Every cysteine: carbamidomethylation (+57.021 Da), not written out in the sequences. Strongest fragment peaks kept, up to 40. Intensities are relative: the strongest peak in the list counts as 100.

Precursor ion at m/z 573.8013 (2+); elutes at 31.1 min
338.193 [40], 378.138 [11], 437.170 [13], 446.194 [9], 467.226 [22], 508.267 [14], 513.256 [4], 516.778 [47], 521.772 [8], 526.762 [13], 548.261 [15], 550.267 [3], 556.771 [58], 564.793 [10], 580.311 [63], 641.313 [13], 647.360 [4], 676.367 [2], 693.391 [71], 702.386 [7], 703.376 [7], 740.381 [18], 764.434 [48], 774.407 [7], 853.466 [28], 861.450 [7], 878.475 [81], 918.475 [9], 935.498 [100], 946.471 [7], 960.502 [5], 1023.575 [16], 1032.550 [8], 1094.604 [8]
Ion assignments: 467.226 (y3 +EYR); 580.311 (y4 +L); 693.391 (y5 +L); 764.434 (y6 +A); 878.475 (y7 +N); 935.498 (y8 +G); 1032.550 (y9 +P); 516.778 (y9++); 676.367 (y5-NH3); 338.193 (y5-H2O++); 861.450 (y7-NH3); 918.475 (y8-NH3); 508.267 (y9-NH3++); 550.267 (b6-NH3); 564.793 (p-H2O++)
Assignment: NPGNALLEYR [99%]
Chemical formula: C50H79N15O16 | Calculated monoisotopic mass: 1145.5829 Da | Error: +4.5 ppm | Backbone bonds with an ion: 7 of 9 | Observed mass: 1145.588 Da | Order not shown by the fragments: E8-R10

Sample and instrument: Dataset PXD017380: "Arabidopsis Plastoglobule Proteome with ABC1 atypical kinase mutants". The sample material stems from Arabidopsis thaliana. Recorded for this sample: strain: Col-0; time: 2.5 weeks growth; medium: soil, 16 hour photoperiod. enzyme=trypsin. For these measurements the instrument was Q Exactive.